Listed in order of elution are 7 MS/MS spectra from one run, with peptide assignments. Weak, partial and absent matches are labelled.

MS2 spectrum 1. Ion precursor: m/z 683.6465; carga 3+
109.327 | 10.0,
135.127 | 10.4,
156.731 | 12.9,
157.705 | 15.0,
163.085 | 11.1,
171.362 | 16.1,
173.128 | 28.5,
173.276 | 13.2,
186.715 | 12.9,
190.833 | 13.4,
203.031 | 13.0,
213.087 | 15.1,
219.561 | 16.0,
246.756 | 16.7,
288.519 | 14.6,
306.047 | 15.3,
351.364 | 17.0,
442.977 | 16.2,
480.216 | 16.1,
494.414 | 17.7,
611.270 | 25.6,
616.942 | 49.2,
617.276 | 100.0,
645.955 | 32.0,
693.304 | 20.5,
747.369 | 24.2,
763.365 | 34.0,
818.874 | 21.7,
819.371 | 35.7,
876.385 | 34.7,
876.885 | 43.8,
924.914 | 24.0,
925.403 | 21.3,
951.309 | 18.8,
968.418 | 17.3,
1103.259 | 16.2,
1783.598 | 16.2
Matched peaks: 173.128 = a2+, 616.942 = y16+++, 617.276 = y16+++ isotope, 645.955 = y17+++, 763.365 = y6+, 818.874 = y14++, 819.371 = b8+, 876.385 = y15++, 876.885 = y15++ isotope, 924.914 = y16++, 968.418 = y17++
Rank 1: LSPDGTM(+15.99)TDHSKPELM(+31.99)NK
Confidence in the match: 0.35
Competing matches: none
Measured neutral mass: 2047.918 Da

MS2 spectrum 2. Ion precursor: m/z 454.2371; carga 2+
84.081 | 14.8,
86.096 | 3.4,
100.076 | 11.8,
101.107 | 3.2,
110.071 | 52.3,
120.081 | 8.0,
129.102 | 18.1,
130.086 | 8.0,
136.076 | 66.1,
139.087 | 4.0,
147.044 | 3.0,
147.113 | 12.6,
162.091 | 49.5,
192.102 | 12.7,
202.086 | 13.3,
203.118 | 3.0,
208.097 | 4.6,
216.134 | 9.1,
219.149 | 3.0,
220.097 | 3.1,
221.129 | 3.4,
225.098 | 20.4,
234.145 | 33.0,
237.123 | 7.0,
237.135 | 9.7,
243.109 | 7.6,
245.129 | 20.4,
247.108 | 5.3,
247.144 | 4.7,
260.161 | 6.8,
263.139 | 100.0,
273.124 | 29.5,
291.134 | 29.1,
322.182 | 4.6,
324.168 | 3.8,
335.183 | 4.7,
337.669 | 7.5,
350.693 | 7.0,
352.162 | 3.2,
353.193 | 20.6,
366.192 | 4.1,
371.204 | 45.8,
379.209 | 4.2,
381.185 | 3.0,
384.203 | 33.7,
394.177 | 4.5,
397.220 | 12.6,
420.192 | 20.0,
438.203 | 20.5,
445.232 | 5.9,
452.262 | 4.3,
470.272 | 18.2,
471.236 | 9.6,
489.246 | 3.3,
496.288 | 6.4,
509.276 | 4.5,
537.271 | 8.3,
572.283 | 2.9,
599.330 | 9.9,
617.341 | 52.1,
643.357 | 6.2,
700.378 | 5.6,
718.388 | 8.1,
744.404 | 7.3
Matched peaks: 84.081 = immonium K-NH3, 101.107 = immonium K, 110.071 = immonium H, 120.081 = immonium F, 129.102 = y1-H2O+, 130.086 = y1-NH3+, 136.076 = immonium Y, 147.113 = y1+, 162.091 = a1+, 216.134 = y2-H2O+, 219.149 = FV-CO internal, 225.098 = HS internal, 234.145 = y2+, 237.135 = VH internal, 247.144 = FV internal, 263.139 = a2+, 273.124 = b2-H2O+, 291.134 = b2+, 324.168 = VHS internal, 337.669 = b5++, 350.693 = y6-H2O++, 353.193 = y3-H2O+, 371.204 = y3+, 381.185 = b6++, 384.203 = FVH internal, 420.192 = b3-H2O+, 438.203 = b3+, 445.232 = precursor-H2O++, 452.262 = y4-H2O+, 470.272 = y4+, 471.236 = FVHS internal, 509.276 = a4+, 537.271 = b4+, 599.330 = y5-H2O+, 617.341 = y5+, 700.378 = y6-H2O+, 718.388 = y6+
Rank 1: (+26.02)-YTFVHSK
Confidence in the match: 0.85
Competing matches: none
Calculated monoisotopic mass: 906.4600 Da | Share of listed intensity explained: 81% | Measured neutral mass: 906.460 Da | Residues whose order the peaks leave open: none

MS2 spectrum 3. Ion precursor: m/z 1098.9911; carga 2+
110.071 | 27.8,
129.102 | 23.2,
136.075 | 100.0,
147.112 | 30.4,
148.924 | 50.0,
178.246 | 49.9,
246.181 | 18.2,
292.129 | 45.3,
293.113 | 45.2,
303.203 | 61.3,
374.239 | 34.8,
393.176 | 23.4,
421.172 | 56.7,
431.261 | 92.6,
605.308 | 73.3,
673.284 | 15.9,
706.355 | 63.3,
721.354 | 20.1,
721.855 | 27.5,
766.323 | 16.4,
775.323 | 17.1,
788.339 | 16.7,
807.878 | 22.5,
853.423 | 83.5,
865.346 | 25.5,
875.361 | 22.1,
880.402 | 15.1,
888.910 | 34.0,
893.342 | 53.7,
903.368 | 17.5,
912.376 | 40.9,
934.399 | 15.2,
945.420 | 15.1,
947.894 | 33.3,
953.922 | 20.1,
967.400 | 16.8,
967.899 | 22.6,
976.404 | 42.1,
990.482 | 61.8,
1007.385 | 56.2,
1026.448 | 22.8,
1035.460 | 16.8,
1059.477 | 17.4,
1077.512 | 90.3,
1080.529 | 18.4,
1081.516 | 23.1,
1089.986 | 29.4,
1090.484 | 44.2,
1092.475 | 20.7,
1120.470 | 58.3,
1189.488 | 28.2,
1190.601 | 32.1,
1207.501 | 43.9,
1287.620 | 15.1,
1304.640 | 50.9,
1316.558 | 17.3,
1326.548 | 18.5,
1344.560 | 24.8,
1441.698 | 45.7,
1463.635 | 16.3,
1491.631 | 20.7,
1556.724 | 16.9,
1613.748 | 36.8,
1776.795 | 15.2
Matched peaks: 110.071 = immonium H, 129.102 = y1-H2O+, 136.075 = immonium Y, 147.112 = y1+, 246.181 = y2+, 292.129 = b3+, 293.113 = YE internal, 303.203 = y3+, 374.239 = y4+, 393.176 = a4+, 421.172 = b4+, 431.261 = y5+, 706.355 = y7+, 721.354 = y13++, 721.855 = y13++ isotope, 853.423 = y8+, 865.346 = a8+, 880.402 = y16-NH3++, 888.910 = y16++, 893.342 = b8+, 903.368 = b16-H2O++, 912.376 = b16++, 947.894 = b17++, 967.400 = b18-H2O++, 967.899 = b18-NH3++, 976.404 = b18++, 990.482 = y9+, 1007.385 = b9+, 1026.448 = y18-NH3++, 1077.512 = y10+, 1089.986 = precursor-H2O++, 1090.484 = precursor-NH3++, 1092.475 = a10+, 1120.470 = b10+, 1189.488 = b11-H2O+, 1190.601 = y11+, 1207.501 = b11+, 1287.620 = y12-NH3+, 1304.640 = y12+, 1316.558 = a12+, 1326.548 = b12-H2O+, 1344.560 = b12+, 1441.698 = y13+, 1463.635 = a13+, 1491.631 = b13+, 1556.724 = y14+, 1613.748 = y15+
Rank 1: AGYEYGDHNLSHFSM(+57.02)GAGVK
Confidence in the match: 0.75
Competing matches: none
Measured neutral mass: 2195.968 Da

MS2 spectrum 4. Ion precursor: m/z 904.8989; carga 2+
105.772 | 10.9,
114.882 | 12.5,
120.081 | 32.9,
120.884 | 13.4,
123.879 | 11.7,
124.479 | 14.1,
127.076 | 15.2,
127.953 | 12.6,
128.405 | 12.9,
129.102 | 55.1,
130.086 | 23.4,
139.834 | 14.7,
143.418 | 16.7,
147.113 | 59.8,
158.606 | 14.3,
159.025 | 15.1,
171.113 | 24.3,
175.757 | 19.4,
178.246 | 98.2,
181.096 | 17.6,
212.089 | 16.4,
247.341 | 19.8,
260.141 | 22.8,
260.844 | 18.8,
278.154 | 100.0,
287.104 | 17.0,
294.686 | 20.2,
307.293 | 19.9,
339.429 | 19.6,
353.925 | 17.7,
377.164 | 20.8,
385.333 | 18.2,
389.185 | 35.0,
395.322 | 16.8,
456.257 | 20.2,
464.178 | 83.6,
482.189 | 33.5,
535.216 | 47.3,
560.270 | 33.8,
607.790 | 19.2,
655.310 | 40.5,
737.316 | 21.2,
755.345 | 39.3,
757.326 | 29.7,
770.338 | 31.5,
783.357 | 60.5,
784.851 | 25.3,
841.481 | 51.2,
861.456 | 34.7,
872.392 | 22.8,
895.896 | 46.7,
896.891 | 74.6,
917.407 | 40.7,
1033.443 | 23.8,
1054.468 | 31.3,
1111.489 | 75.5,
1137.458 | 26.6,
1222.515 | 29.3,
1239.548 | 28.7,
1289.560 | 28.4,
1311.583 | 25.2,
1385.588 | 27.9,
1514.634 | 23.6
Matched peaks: 120.081 = immonium F, 129.102 = y1-H2O+, 130.086 = y1-NH3+, 147.113 = y1+, 260.141 = y2-H2O+, 278.154 = y2+, 389.185 = y3-H2O+, 482.189 = b5-NH3+, 655.310 = y5+, 737.316 = b8-H2O+, 757.326 = b14-H2O++, 770.338 = y6+, 783.357 = y14++, 895.896 = precursor-H2O++, 917.407 = y7+, 1054.468 = y8+, 1111.489 = y9+, 1137.458 = b11-NH3+, 1222.515 = y10-NH3+, 1239.548 = y10+, 1385.588 = b13-NH3+
Rank 1: QN(+0.98)GPTAQGHFDTFEMK
Confidence in the match: 0.90
Competing matches: none
Calculated monoisotopic mass: 1807.7835 Da | Share of listed intensity explained: 44% | Measured neutral mass: 1807.783 Da | Residues whose order the peaks leave open: Q1-N2, G3-A6, T12-E14

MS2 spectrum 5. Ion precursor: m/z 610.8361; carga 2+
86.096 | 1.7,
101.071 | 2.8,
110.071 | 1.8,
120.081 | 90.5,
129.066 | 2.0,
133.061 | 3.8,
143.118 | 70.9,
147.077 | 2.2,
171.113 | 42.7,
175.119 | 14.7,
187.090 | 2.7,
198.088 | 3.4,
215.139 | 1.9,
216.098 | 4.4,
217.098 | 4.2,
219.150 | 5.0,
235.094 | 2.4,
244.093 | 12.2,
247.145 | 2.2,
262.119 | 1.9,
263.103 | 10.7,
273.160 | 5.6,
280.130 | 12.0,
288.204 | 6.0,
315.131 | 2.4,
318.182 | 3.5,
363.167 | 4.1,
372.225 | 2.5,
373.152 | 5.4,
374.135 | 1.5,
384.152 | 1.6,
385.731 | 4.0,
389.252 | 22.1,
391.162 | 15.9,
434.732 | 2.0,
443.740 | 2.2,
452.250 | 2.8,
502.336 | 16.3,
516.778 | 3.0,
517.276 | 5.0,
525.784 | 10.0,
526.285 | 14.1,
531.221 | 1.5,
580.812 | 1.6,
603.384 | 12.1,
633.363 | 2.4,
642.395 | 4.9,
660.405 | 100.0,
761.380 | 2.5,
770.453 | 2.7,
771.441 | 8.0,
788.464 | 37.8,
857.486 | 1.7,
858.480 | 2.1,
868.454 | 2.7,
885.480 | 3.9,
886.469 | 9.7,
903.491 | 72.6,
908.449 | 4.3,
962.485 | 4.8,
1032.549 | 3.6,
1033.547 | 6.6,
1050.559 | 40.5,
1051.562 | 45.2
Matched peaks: 86.096 = immonium L/I, 101.071 = immonium Q, 120.081 = immonium F, 143.118 = a2+, 171.113 = b2+, 175.119 = y1+, 215.139 = TI internal, 216.098 = N(+0.98)Q-CO internal, 219.150 = VF-CO internal, 244.093 = N(+0.98)Q internal, 247.145 = VF internal, 263.103 = FN(+0.98) internal, 288.204 = y2+, 318.182 = b3+, 372.225 = y3-NH3+, 385.731 = y7-H2O++, 389.252 = y3+, 391.162 = FN(+0.98)Q internal, 443.740 = y8-NH3++, 452.250 = y8++, 502.336 = y4+, 516.778 = y9-H2O++, 525.784 = y9++, 603.384 = y5+, 642.395 = y6-H2O+, 660.405 = y6+, 770.453 = y7-H2O+, 771.441 = y7-NH3+, 788.464 = y7+, 885.480 = y8-H2O+, 886.469 = y8-NH3+, 903.491 = y8+, 1032.549 = y9-H2O+, 1050.559 = y9+, 1051.562 = y9+ isotope
Rank 1: AVFN(+0.98)QGTITIR
Confidence in the match: 0.99
Competing matches: none
Calculated monoisotopic mass: 1219.6561 Da | Share of listed intensity explained: 86% | Measured neutral mass: 1219.658 Da | Residues whose order the peaks leave open: A1-V2

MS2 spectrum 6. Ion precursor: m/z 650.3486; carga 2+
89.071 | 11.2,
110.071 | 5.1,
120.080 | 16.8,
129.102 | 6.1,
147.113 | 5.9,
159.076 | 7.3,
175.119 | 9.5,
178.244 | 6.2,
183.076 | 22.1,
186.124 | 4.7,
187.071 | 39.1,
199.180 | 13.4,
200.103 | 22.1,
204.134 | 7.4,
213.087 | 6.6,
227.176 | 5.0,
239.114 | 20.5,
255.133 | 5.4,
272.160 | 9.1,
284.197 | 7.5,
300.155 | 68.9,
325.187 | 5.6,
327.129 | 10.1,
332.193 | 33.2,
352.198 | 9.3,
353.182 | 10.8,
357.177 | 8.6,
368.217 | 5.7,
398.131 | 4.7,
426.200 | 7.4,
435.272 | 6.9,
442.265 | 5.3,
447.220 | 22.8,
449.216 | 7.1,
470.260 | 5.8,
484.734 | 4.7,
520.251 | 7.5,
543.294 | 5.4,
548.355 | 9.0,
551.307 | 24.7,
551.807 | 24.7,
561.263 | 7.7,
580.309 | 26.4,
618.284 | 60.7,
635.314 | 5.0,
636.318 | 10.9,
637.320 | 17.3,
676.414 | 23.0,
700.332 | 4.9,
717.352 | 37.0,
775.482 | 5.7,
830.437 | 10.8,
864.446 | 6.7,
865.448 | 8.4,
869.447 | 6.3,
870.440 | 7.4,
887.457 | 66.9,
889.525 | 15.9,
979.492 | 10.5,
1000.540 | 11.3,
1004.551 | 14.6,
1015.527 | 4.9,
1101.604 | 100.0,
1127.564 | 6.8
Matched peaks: 129.102 = y1-H2O+, 147.113 = y1+, 159.076 = a2+, 186.124 = y2-H2O+, 187.071 = b2+, 199.180 = LI-CO internal, 204.134 = y2+, 227.176 = LI internal, 272.160 = a3+, 284.197 = LIG internal, 300.155 = b3+, 332.193 = y4+, 442.265 = a5+, 447.220 = y5+, 470.260 = b5+, 561.263 = y6+, 618.284 = y7+, 700.332 = y8-NH3+, 717.352 = y8+, 830.437 = y9+, 887.457 = y10+, 1000.540 = y11+
Rank 1: GELIGLVGNN(+0.98)GAGK
Confidence in the match: 0.98
Competing matches: none
Calculated monoisotopic mass: 1298.6830 Da | Share of listed intensity explained: 45% | Measured neutral mass: 1298.683 Da | Residues whose order the peaks leave open: G1-E2, G11-A12

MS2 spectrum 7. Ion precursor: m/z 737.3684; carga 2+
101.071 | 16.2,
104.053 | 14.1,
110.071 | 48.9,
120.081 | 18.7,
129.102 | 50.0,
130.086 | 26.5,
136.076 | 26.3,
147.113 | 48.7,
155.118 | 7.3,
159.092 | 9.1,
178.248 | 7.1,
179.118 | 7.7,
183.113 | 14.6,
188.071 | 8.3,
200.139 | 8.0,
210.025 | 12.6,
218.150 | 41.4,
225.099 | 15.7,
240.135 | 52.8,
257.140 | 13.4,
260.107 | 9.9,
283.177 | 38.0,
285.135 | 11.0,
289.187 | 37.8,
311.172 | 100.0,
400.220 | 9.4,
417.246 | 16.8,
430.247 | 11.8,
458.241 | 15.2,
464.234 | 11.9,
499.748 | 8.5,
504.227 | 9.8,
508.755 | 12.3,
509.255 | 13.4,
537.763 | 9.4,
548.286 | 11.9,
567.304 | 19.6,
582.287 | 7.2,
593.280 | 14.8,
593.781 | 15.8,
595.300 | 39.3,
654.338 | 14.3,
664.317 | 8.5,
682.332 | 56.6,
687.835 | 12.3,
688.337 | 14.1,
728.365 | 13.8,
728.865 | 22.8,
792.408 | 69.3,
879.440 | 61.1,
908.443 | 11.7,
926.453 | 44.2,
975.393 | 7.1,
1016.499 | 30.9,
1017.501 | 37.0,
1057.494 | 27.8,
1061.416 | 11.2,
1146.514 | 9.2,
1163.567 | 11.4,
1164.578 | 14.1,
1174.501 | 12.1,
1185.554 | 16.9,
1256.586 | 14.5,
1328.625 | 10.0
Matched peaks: 101.071 = immonium Q, 104.053 = immonium M, 110.071 = immonium H, 120.081 = immonium F, 129.102 = y1-H2O+, 130.086 = y1-NH3+, 147.113 = y1+, 155.118 = a2+, 183.113 = b2+, 200.139 = y2-H2O+, 218.150 = y2+, 225.099 = HS internal, 240.135 = b3+, 257.140 = FH-CO internal, 260.107 = MQ internal, 283.177 = a4+, 285.135 = FH internal, 289.187 = y3+, 311.172 = b4+, 400.220 = y4-NH3+, 417.246 = y4+, 430.247 = a5+, 458.241 = b5+, 499.748 = y9-H2O++, 504.227 = PFMQ internal, 508.755 = y9++, 509.255 = y9++ isotope, 548.286 = y5+, 567.304 = a6+, 582.287 = y10++, 593.280 = b11++, 593.781 = b11++ isotope, 595.300 = b6+, 654.338 = a7+, 664.317 = b13++, 682.332 = b7+, 728.365 = precursor-H2O++, 728.865 = precursor-H2O++ isotope, 792.408 = y7+, 879.440 = y8+, 908.443 = b9-H2O+, 926.453 = b9+, 1016.499 = y9+, 1017.501 = y9+ isotope, 1057.494 = b10+, 1163.567 = y10+, 1164.578 = y10+ isotope, 1185.554 = b11+, 1256.586 = b12+
Rank 1: (+26.02)-VGGAFHSPFMQAAK
Confidence in the match: 0.65
Competing matches: none
Measured neutral mass: 1472.722 Da

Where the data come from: The sample derives from Prevotella intermedia ATCC 25611 = DSM 20706. Conditions of this sample: strain: ATCC 25611. The proteins underwent trypsin digestion. Acquisition instrument: Orbitrap Fusion Lumos.